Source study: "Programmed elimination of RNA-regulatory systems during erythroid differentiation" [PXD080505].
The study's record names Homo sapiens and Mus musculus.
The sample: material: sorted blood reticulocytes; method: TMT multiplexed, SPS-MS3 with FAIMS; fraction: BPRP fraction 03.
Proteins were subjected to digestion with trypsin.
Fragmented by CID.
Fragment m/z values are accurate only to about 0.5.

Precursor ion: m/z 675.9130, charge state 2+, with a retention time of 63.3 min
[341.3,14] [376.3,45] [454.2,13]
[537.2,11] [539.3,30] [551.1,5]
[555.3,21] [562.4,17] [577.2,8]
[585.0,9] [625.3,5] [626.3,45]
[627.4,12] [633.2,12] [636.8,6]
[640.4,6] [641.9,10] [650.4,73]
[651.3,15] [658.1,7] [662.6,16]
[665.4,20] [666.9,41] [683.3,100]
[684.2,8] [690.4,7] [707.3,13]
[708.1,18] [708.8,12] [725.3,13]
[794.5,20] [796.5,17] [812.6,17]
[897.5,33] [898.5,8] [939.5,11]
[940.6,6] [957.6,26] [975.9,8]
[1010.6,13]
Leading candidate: NILLTIGSYK[+229.1629] - 99%
Mods: a TMT 6/10/11-plex tag on K10
Calculated mass: 1349.8121 Da
Explained intensity: 80%
Bonds covered: 8 of 9
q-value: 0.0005
Precursor neutral mass: 1349.811 Da
Order not fixed by the main ion series: N1-I2
Peak identities:
[341.3,14](b3) [376.3,45](y1) [454.2,13](b4)
[537.2,11](?) [539.3,30](y2) [551.1,5](?)
[555.3,21](b5) [562.4,17](y8(2+)) [577.2,8](?)
[585.0,9](?) [625.3,5](?) [626.3,45](y3)
[627.4,12](y3 isotope) [633.2,12](?) [636.8,6](?)
[640.4,6](a6) [641.9,10](?) [650.4,73](b6-H2O)
[651.3,15](b6-H2O isotope) [658.1,7](?) [662.6,16](?)
[665.4,20](y4-H2O) [666.9,41](precursor-H2O(2+)) [683.3,100](y4)
[684.2,8](y4 isotope) [690.4,7](?) [707.3,13](b7-H2O)
[708.1,18](?) [708.8,12](?) [725.3,13](b7)
[794.5,20](b8-H2O) [796.5,17](y5) [812.6,17](b8)
[897.5,33](y6) [898.5,8](y6 isotope) [939.5,11](?)
[940.6,6](?) [957.6,26](b9-H2O) [975.9,8](?)
[1010.6,13](y7)